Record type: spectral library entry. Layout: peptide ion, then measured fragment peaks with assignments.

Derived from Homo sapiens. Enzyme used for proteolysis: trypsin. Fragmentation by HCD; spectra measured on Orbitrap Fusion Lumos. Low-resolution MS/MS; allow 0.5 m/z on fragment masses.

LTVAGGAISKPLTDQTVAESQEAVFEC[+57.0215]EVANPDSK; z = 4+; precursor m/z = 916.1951
1652.84, 10 = b17
1466.72, 10
1465.69, 10 = y13
1395.62, 10 = y12 13C
1394.65, 14 = y12
1297.53, 13
1296.57, 39 = y11 13C
1295.55, 57 = y11
1149.45, 18 = y10 13C
1148.52, 35 = y10
1135.27, 9
1125.86, 9
1099.25, 20 = b22 2+
1020.41, 20 = y9 13C
1019.42, 36 = y9
970.60, 9 = b20 2+
927.27, 12 = b19 2+
907.21, 9
898.53, 17 = b10
883.56, 10
862.62, 10 = b18 2+
860.43, 9 = y8 13C
859.47, 15 = y8
853.56, 13 = b18-H2O 2+
827.77, 11
826.60, 9
818.61, 12
786.30, 10
778.07, 10
770.46, 11 = b9
768.60, 24
733.25, 10
730.36, 23 = y7
727.31, 13
715.26, 12
697.24, 17
684.37, 9
683.41, 11 = b8
665.37, 15 = b8-H2O
632.30, 20 = y6 13C
631.27, 43 = y6
570.38, 13 = b7
561.25, 14 = y5 13C
560.27, 45 = y5
552.31, 11 = b7-H2O
545.27, 9
510.33, 10 = y9 2+
447.25, 22 = y4 13C
446.27, 100 = y4
439.17, 9
428.19, 12 = y4-H2O
416.20, 9
385.30, 12 = b4
345.15, 12
329.22, 10
328.18, 9
300.13, 9
296.20, 28 = b3-H2O
290.03, 11
277.10, 12
234.16, 27 = y2
216.15, 21 = y2-H2O
215.12, 12 = b2
201.16, 11
Conf.: 0.90

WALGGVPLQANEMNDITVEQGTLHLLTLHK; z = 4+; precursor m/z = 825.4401
1590.84, 22
1390.75, 33 = y12 13C
1389.79, 31 = y12
1335.75, 21 = b25-H2O 2+
1261.71, 20
1244.84, 31
1236.70, 26 = b12
1199.68, 32
1198.66, 81
1197.65, 28
1189.87, 56
1189.01, 28 = y21 2+
1180.76, 32
1154.69, 26
1153.85, 44 = y20 2+
1141.61, 41
1133.68, 27 = y10 13C
1132.69, 42 = y10
1096.81, 30 = y19 2+
1087.81, 21 = y19-H2O 2+
1033.34, 34
1032.30, 69 = y18 2+
1023.72, 20
1013.41, 21
980.52, 25
967.62, 30
966.73, 75 = y17 2+
909.75, 39 = y16 2+
906.07, 58 = b17 2+ or y24 3+
900.50, 49
894.57, 20 = a9
861.50, 28 = y7
852.67, 24
851.89, 22 = y15 2+
808.37, 32
795.69, 100 = y14 2+
786.61, 22
745.48, 21
737.37, 24
696.16, 27
695.37, 21 = y12 2+
653.36, 38
622.32, 19
585.29, 37 = b6 13C
584.32, 92 = b6
571.44, 21
567.26, 21 = y10 2+ or b6-NH3
557.39, 21
556.33, 42
539.26, 26
498.23, 28 = y4
471.16, 41
398.16, 32
341.26, 30
339.21, 51
299.17, 25
284.25, 30 = y2
258.09, 59 = b2
244.14, 21
242.20, 20
230.10, 37 = a2
211.13, 39
183.12, 26
159.03, 25 = Imm-W
Conf.: 0.99

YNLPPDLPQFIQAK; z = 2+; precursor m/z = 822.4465
1254.65, 23 = y11 13C
1253.70, 36 = y11
1166.59, 2
1157.67, 13 = y10 13C
1156.61, 21 = y10
1108.60, 2
1107.61, 2
1059.57, 4 = y9
1052.51, 2
1036.49, 4
983.52, 2
945.50, 3 = y8 13C
944.54, 5 = y8
915.50, 3
914.52, 5
909.48, 3
908.47, 5
880.48, 2
876.44, 2
875.42, 3
832.39, 6 = y7 13C
831.46, 15 = y7
814.44, 2
813.45, 3
804.81, 2
796.37, 3
795.41, 5 = b7-H2O
778.56, 2
684.20, 2
648.27, 2
629.02, 2
627.54, 100 = y11 2+
616.26, 2
606.34, 2 = y5
578.93, 7 = y10 2+
486.27, 2
472.33, 2
459.32, 3 = y4
423.22, 6
395.23, 2
391.20, 4 = b3
375.22, 3
374.14, 2
373.13, 4 = b3-H2O
346.15, 6 = y3
329.18, 3
328.15, 4 = y3-H2O
326.17, 2
310.15, 4
279.10, 4
278.12, 39 = b2
261.05, 6 = b2-NH3
250.11, 3 = a2
244.22, 2
233.14, 4
229.13, 3
226.11, 2
218.20, 4 = y2
213.18, 5
211.17, 3
201.19, 2 = y2-NH3
183.14, 2
147.09, 4 = y1
136.24, 5
Conf.: 0.99

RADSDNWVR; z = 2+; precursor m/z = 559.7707
1060.43, 5
1059.44, 9
963.41, 7 = y8 13C
962.40, 17 = y8
945.46, 10 = b8 13C
944.42, 17 = b8
927.52, 3
917.41, 5
916.37, 12 = a8
902.41, 4
892.34, 3 = y7 13C
891.33, 10 = y7
846.39, 8 = b7 13C
845.33, 23 = b7
828.22, 3 = b7-NH3
818.34, 3
817.39, 6 = a7
815.30, 4
777.32, 8 = y6 13C
776.38, 31 = y6
775.33, 4
774.41, 7
662.23, 8
661.34, 14
660.29, 6 = b6 13C
659.32, 19 = b6
642.24, 4 = b6-NH3
575.27, 12 = y4 13C
574.27, 51 = y4
557.37, 4
551.40, 100
550.58, 6
546.21, 11 = b5 13C
545.18, 50 = b5
543.10, 4
542.36, 8
539.11, 5
530.99, 4
530.21, 8
528.24, 7 = b5-NH3
473.04, 3
448.31, 3
443.06, 5
423.30, 3
413.24, 3 = b4-NH3
344.08, 9
343.17, 23 = b3
327.09, 3
326.16, 4 = b3-NH3
299.14, 3
274.17, 4 = y2
271.17, 4
257.14, 6 = y2-NH3
228.10, 4 = b2
216.12, 5
215.17, 3
183.15, 3
175.13, 40 = y1
159.10, 19 = Imm-W
158.13, 6
157.04, 7 = y1-H2O
130.06, 6
129.08, 4 = a1
112.15, 4
Conf.: 0.99

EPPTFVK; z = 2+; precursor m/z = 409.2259
715.35, 3
592.31, 35 = y5 13C
591.32, 100 = y5
590.39, 5
589.24, 6
588.33, 25
574.30, 5
573.37, 12 = y5-H2O
571.30, 3
504.30, 6
501.22, 2
495.29, 10 = y4 13C
494.26, 27 = y4
486.13, 3
476.40, 4
463.22, 3
445.29, 14
418.20, 5
417.24, 13
399.49, 5
394.18, 7 = y3 13C
393.17, 24 = y3
389.03, 8
388.13, 7
381.00, 3
348.06, 3
347.12, 5
346.13, 29
344.82, 10 = y6 2+
336.24, 3
329.11, 5
328.13, 25
318.50, 5
308.10, 4
300.18, 3
296.38, 23 = y5 2+
272.20, 3
249.16, 9
247.14, 7
246.16, 27 = y2
231.06, 5
221.06, 7
219.00, 5
212.06, 5
210.84, 3
210.00, 8
209.11, 70 = b2-H2O
203.08, 8
201.11, 3
199.02, 18 = a2
183.03, 3
182.14, 8
181.02, 98
175.08, 4
171.04, 19
155.13, 3
153.09, 3
147.06, 27 = y1
140.06, 3
130.06, 18 = y1-NH3
129.02, 17 = y1-H2O
120.03, 7 = Imm-F
110.11, 2
101.98, 3 = a1
Conf.: 0.99